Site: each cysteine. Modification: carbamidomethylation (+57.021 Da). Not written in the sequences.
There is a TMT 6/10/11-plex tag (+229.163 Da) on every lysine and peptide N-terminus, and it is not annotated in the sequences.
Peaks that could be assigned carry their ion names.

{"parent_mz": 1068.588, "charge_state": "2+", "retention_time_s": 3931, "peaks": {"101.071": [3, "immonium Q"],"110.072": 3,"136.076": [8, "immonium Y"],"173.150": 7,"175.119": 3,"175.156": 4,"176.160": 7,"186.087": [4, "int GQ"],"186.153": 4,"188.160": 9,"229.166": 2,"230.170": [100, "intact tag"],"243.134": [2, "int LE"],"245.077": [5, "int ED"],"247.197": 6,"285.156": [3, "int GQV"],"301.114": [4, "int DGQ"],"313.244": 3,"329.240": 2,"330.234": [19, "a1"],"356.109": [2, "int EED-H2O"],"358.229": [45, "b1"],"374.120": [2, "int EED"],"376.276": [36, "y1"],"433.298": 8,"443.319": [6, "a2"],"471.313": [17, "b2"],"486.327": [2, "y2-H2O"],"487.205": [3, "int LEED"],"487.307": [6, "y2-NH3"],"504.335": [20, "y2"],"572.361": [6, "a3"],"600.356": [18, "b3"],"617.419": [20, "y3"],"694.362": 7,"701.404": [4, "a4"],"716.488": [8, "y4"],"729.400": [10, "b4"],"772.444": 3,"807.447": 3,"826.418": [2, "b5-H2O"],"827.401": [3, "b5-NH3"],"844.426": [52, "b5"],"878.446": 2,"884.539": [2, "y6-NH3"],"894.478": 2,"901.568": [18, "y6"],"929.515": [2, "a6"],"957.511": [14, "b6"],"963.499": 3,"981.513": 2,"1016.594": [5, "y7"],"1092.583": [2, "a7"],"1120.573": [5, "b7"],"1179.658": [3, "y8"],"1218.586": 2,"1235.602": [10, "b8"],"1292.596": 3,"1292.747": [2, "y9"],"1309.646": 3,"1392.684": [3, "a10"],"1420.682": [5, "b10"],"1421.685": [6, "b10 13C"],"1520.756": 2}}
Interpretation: QLEEDLYDGQVLQK
Confidence: high
Lower-ranked matches: n/a
Modified residues: only the fixed ones | Molecular formula: C89[13C]8H156N20[15N]2O31 | Protein: Beta-parvin (Parvb, Q9ES46) | Measured neutral mass: 2135.161 Da

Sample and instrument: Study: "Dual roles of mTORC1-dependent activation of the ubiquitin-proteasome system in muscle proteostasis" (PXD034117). The sample analysed here came from Mus musculus. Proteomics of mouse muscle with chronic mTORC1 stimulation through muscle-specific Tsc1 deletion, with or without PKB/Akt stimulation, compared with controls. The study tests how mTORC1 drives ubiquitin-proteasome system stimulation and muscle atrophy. Conditions of this sample: material: skeletal muscle. Peptides were generated by digestion with trypsin. The instrument in this experiment was Q Exactive HF.